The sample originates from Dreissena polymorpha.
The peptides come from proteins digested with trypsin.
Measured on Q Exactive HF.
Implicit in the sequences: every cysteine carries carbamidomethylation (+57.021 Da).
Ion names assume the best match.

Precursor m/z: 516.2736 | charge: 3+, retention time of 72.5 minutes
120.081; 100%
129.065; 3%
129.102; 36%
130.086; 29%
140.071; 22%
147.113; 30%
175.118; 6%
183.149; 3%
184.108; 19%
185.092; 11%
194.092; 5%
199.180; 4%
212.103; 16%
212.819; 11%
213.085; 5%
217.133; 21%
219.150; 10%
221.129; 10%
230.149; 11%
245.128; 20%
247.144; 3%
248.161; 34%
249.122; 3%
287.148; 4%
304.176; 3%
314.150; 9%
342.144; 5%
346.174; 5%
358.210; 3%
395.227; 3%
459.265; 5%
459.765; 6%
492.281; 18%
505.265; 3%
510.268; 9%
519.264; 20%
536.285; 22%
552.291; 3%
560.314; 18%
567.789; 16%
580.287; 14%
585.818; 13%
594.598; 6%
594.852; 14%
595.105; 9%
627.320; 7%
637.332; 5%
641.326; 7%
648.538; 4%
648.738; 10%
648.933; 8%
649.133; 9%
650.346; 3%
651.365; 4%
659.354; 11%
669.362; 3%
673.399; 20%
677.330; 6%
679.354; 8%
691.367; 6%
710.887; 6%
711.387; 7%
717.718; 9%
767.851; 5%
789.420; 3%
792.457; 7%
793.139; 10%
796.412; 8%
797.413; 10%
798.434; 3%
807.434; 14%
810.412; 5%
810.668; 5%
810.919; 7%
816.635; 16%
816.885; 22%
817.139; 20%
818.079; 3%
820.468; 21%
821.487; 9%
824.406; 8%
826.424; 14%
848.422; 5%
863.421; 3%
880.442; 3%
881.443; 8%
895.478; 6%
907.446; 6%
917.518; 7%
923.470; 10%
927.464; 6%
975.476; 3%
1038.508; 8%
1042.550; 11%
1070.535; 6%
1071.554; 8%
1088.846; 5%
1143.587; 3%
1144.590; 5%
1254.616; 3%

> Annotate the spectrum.
y1 (147.113), y2 (248.161), y3 (395.227), y4 (492.281), y8 (1071.554), y8²⁺ (536.285), y9²⁺ (585.818), y10²⁺ (659.354), y1-H2O (129.102), y1-NH3 (130.086), y2-H2O (230.149), y10-H2O²⁺ (650.346), b2-H2O (212.103), b2-NH3 (213.085), b8-NH3 (1038.508), b8-H2O²⁺ (519.264), b9-H2O²⁺ (567.789), b10-H2O²⁺ (641.326), precursor-H2O³⁺ (510.268), internal-PFT (346.174), internal-FRFE (580.287), F immonium (120.081)

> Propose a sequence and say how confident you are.
QTFVFRFEPFTK
Probability correct: 0.99

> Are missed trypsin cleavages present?
It contains 1, located after R6.